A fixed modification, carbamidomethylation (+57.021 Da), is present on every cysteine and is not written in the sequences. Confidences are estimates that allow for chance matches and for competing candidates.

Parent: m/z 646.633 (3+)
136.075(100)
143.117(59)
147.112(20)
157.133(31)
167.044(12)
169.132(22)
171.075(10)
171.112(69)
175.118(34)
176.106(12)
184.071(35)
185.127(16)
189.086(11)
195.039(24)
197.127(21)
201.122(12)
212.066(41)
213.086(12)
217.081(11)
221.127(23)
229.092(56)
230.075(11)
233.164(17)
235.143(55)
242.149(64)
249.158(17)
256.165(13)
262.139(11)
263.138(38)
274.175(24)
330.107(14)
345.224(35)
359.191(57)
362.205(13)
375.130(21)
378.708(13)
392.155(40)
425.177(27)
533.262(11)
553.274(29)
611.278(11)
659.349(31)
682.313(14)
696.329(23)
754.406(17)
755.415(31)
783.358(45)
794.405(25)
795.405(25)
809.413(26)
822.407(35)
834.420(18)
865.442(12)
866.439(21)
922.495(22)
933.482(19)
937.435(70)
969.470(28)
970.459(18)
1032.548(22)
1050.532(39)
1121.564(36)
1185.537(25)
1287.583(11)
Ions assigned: 147.11 is y1+; 262.14 is y2+; 359.19 is y3+; 553.27 is y5+; 682.31 is y6+; 783.36 is y7+; 969.47 is y9+; 1185.54 is y11+; 229.09 is b2+; 392.16 is b3+; 212.07 is b2-NH3+; 375.13 is b3-NH3+; 362.21 is int LFT; 425.18 is int TEGH; 136.08 is imm. Y
First choice: NNYLFTSESVTEGHPDK
Assignment confidence: 99%
Formula: C84H124N22O31 | Calculated monoisotopic mass: 1936.8803 Da | Share of listed intensity explained: 30% | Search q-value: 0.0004 | Protein: S-adenosylmethionine synthase (metK, A0A0K2G880) | Location: 3-19
Another precursor seems to contribute: AVAIDYAQDGIR/2 at m/z 646.33, with 171.11 is b2+; 175.12 is y1+; 242.15 is b3+; 345.22 is y3+; 659.35 is y6+; 822.41 is y7+; 937.44 is y8+

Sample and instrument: The sample originates from Nitrospira moscoviensis. Sample conditions: run type: fraction series; strain: M-1; genome: NZ_CP011801.1; material: cells; medium: NOB mineral salts medium with nitrite; setting: membrane bioreactor, steady state; extract: soluble protein fraction, high pH reversed-phase fractionated; fraction: high pH fraction 3. The proteins underwent trypsin digestion. Acquisition was done on Q Exactive.